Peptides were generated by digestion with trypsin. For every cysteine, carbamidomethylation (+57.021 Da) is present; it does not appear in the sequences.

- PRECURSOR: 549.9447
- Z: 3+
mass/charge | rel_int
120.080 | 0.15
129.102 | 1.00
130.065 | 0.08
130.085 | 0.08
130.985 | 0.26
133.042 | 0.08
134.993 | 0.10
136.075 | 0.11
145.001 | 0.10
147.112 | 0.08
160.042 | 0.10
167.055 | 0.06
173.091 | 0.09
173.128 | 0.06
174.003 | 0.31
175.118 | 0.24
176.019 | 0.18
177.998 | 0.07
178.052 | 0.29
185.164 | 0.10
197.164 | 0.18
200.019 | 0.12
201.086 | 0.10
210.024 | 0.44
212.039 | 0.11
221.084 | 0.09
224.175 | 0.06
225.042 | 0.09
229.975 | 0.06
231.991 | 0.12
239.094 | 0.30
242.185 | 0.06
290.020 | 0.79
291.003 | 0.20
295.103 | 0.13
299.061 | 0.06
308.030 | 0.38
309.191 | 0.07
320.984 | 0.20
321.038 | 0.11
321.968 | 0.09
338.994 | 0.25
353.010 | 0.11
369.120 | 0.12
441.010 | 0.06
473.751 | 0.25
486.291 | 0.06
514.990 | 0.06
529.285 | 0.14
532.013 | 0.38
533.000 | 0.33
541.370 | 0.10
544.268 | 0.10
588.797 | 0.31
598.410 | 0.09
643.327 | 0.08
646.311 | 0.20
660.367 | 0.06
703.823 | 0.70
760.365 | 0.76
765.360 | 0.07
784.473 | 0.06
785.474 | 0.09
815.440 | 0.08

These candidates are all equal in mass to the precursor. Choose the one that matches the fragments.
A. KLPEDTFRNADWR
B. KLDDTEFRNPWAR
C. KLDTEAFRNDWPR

The peptide is KLDDTEFRNPWAR (B).

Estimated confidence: 0.99
Labelled peaks:
mz,ion
175.118,y1 +R
529.285,y4 +PWA
643.327,y5 +N
473.751,y7(2+) +FR
588.797,y9(2+) +TE
646.311,y10(2+) +D
703.823,y11(2+) +D
760.365,y12(2+) +L
242.185,b2 +KL
224.175,b2-H2O
544.268,precursor-NH3(3+)
120.080,Imm-F